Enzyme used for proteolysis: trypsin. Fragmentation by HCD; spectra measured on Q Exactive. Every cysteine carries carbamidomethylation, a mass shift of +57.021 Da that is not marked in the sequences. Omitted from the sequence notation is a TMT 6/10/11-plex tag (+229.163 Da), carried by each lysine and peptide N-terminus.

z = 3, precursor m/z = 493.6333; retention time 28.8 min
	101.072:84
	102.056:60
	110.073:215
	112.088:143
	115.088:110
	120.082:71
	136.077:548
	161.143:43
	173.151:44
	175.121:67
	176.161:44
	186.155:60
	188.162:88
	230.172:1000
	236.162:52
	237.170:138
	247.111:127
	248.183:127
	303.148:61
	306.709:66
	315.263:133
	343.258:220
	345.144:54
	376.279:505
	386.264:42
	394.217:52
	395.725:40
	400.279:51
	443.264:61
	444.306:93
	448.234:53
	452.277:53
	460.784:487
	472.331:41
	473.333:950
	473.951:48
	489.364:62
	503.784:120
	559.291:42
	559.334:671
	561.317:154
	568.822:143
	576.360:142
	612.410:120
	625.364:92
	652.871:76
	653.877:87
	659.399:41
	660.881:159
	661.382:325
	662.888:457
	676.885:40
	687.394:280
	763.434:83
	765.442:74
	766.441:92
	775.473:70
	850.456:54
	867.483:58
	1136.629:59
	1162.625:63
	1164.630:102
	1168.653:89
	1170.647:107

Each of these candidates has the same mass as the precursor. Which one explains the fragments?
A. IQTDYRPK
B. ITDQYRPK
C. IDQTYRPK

It's B: ITDQYRPK.

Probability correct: 0.99
Fragment annotation: imm Q (101.072); imm R-NH3 (112.088); imm Y (136.077); tag ion (230.172); y2++ (237.170); y3-NH3++ (306.709); a1 (315.263); b1 (343.258); internal-TDQ (345.144); y1 (376.279); b2 (444.306); internal-QYR (448.234); y5++ (460.784); y2 (473.333); b6++ (503.784); b3 (559.334); y7++ (568.822); y3-NH3 (612.410); a4 (659.399); b4 (687.394); y4-NH3 (775.473); b5 (850.456); y7 (1136.629)